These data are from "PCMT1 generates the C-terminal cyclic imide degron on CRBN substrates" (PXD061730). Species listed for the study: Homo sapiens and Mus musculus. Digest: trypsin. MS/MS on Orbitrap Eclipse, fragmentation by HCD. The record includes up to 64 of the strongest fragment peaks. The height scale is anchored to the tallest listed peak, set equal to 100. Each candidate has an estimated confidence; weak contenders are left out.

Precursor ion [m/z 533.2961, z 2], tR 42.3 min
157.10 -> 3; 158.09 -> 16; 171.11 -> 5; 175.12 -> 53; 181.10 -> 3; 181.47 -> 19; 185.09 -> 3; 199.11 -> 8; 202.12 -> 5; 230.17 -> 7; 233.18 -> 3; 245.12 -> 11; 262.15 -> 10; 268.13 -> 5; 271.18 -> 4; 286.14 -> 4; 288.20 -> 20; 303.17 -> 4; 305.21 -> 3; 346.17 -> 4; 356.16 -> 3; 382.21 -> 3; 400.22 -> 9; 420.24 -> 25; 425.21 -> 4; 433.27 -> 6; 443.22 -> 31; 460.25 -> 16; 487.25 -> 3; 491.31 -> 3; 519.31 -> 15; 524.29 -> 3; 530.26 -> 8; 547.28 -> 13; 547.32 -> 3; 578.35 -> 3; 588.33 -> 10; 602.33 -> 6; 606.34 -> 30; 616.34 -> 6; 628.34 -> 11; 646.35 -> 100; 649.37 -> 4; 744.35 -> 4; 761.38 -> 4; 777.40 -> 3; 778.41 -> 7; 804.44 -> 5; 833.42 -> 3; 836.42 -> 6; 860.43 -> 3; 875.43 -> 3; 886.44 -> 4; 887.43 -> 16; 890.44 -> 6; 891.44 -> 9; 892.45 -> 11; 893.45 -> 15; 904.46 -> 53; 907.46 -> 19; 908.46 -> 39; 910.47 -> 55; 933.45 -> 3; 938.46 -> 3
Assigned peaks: {"y1 +R": 175.12, "y2 +S": 262.15, "y4 +PT": 460.25, "y5 +S": 547.28, "y6 +V": 646.35, "b1 +[TMTpro]-D": 420.24, "b2 +V": 519.31, "b3 +S": 606.34, "b5 +PT": 804.44, "y1-NH3": 158.09, "y2-NH3": 245.12, "y3-NH3": 346.17, "y4-NH3": 443.22, "y5-NH3": 530.26, "y6-H2O": 628.34, "b3-H2O": 588.33, "a2": 491.31, "a3": 578.35, "precursor-H2O++": 524.29, "internal SP-CO": 157.10, "internal PT-CO": 171.11, "internal PT-H2O": 181.10, "internal SP": 185.09, "internal PT": 199.11, "internal SPT-H2O": 268.13, "internal SPT": 286.14, "tag ion": 305.21}
Call: [TMTpro]-DVSPTSR
Estimated probability: 0.95
Alternative assignments: none found
Chemical formula: C38[13C]7H77N11[15N]2O16 | Monoisotopic mass: 1064.5787 Da | Mass error: -1.0 ppm | Explained intensity: 52% | Bond coverage: 5 of 6 | Stretches of unproven order: P4-T5